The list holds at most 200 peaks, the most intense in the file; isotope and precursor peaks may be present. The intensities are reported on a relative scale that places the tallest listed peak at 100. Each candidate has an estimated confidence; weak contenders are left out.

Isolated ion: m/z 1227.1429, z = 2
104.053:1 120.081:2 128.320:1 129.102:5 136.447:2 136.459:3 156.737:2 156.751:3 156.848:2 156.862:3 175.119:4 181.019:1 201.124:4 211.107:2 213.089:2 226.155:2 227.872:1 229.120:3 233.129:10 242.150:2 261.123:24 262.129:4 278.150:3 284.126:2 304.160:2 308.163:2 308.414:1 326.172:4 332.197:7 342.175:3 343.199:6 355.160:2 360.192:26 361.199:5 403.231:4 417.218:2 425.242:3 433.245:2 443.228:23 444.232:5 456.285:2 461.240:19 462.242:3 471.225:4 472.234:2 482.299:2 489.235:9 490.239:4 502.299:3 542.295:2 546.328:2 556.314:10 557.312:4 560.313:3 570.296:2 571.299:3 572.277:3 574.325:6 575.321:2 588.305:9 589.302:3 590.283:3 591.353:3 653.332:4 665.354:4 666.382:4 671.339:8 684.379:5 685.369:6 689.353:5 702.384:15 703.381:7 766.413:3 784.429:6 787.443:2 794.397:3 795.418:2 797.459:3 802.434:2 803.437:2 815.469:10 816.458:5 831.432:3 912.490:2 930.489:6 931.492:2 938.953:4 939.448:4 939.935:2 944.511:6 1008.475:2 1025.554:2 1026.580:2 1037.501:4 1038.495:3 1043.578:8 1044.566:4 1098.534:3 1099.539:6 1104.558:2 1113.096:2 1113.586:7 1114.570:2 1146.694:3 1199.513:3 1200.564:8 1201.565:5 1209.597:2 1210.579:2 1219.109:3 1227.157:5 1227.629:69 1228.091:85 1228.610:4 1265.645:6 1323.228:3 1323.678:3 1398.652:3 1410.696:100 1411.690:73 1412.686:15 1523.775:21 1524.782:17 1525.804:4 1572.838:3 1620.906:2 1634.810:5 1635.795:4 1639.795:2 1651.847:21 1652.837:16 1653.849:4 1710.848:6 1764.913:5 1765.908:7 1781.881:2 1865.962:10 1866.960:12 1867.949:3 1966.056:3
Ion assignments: 175.119 y1+, 201.124 a2+, 211.107 b2-H2O+, 229.120 b2+, 233.129 int. PY-CO, 242.150 int. IQ, 261.123 int. PY, 262.129 int. PY iso1, 304.160 y2+, 308.163 b3-H2O+, 326.172 b3+, 343.199 int. TIQ, 360.192 int. VPY, 361.199 int. VPY iso1, 403.231 y3+, 456.285 int. TIQL, 461.240 a4+, 462.242 a4+ iso1, 471.225 b4-H2O+, 489.235 b4+, 490.239 b4+ iso1, 502.299 y4+, 560.313 a5+, 570.296 b5-H2O+, 574.325 int. PYVTI, 588.305 b5+, 665.354 y5+, 671.339 b6-H2O+, 689.353 b6+, 702.384 int. PYVTIQ, 703.381 int. PYVTIQ iso1, 784.429 b7-H2O+, 794.397 y6+, 802.434 b7+, 803.437 b7+ iso1, 912.490 b8-H2O+, 930.489 b8+, 931.492 b8+ iso1, 1025.554 b9-H2O+, 1037.501 y8+, 1043.578 b9+, 1104.558 y18-NH3++, 1113.096 y18++, 1200.564 y9+, 1201.565 y9+ iso1, 1410.696 y11+, 1411.690 y11+ iso1, 1412.686 y11+ iso2, 1523.775 y12+, 1524.782 y12+ iso1, 1634.810 y13-NH3+, 1651.847 y13+, 1652.837 y13+ iso1, 1653.849 y13+ iso2, 1764.913 y14+, 1765.908 y14+ iso1, 1865.962 y15+, 1866.960 y15+ iso1, 1867.949 y15+ iso2
Sequence: EVPYVTIQLPIYNEEYVVER
Confidence in the match: confident, 99%
Modified residues: none
Chemical formula: C114H173N25O35
Error: +7.6 ppm
Intensity explained: 57%
Backbone bonds with an ion: 16 of 19
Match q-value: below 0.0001
Residues the ladder does not order: E1-V2, P10-I11, N13-E14

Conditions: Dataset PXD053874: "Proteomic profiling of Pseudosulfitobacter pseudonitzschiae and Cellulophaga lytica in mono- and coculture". The study's record names Cellulophaga lytica and Pseudosulfitobacter pseudonitzschiae. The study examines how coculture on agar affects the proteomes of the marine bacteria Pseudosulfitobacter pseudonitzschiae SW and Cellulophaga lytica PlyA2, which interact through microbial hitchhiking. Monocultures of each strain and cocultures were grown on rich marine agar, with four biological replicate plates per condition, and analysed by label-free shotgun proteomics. Experimental condition: material: cells from agar colonies; medium: RMAR agar (1.2% agar). The proteins underwent trypsin digestion. Mass spectrometer: Orbitrap Exploris 480. Fragmentation method: HCD.